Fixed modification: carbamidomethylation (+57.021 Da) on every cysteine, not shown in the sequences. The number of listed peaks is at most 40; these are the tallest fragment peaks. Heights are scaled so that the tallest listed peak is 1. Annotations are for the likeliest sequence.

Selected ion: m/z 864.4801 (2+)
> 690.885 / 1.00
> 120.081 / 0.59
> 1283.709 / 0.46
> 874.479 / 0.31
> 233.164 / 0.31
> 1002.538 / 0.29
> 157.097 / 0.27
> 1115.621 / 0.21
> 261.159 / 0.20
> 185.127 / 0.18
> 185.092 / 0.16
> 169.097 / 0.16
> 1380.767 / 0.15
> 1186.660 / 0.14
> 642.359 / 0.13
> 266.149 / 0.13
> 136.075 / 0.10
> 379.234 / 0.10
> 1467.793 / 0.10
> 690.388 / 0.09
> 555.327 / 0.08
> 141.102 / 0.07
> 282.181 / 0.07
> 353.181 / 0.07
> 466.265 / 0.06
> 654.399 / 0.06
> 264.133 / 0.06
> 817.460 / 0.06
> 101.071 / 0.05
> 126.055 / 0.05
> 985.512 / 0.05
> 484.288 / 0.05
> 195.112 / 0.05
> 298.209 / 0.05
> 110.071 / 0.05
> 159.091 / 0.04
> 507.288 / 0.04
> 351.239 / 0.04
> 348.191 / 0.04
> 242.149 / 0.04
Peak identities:
y1 185.13
y2 298.21
y3 484.29
y4 555.33
y5 654.40
y6 817.46
y7 874.48
y8 1002.54
y9 1115.62
y10 1186.66
y11 1283.71
y11^2 642.36
y12 1380.77
y12^2 690.89
y13 1467.79
b2 261.16
b3 348.19
y8-17 985.51
a2 233.16
internal PA-28 141.10
internal SP-28 157.10
internal PA 169.10
internal SP 185.09
internal PP 195.11
internal LQ 242.15
internal PPA 266.15
internal PAL 282.18
internal SPPA 353.18
internal PPAL 379.23
internal PPALQ 507.29
imm(Q) 101.07
imm(F) 120.08
imm(Y) 136.08
imm(W) 159.09
What it could be:
#1 FLSPPALQGYVAWLR[Label:13C(6)15N(4)] (very strong)
PTMs: a heavy SILAC label on R15
Backbone bonds with an ion: 13 of 14
Protein match: Myb-binding protein 1A (MYBBP1A, Q9BQG0)
Species: Homo sapiens
Neutral mass: 1726.946 Da
Order not fixed by the main ion series: F1-L2

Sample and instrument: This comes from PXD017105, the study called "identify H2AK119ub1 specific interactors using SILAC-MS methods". This sample is of Homo sapiens origin. Conditions of this sample: strain: HEK293T; material: nuclear extract pull-down; extract: mononucleosome pull-down, in-gel digest; bait: H2AK119ub1 mononucleosome and unmodified H2A mononucleosome mixed. The proteins had been digested by trypsin. Spectra from Q Exactive, fragmentation method HCD.